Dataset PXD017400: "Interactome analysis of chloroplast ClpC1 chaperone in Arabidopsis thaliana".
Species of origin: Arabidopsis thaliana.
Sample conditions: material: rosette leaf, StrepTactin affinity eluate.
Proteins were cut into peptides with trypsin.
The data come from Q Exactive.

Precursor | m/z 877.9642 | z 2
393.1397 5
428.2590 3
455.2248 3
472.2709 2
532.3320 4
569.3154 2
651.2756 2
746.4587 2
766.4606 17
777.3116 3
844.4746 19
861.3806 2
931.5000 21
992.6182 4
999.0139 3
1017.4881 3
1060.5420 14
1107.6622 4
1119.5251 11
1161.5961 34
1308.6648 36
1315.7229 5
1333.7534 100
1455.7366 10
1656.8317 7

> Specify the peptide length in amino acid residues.
It has 15 residues.

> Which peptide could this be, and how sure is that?
VSLFFTESPTNPFLR
Probability correct: 99%

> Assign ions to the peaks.
  532.33 y(4)
  844.47 y(7)
  931.50 y(8)
  1060.54 y(9)
  1161.60 y(10)
  1308.66 y(11)
  1455.74 y(12)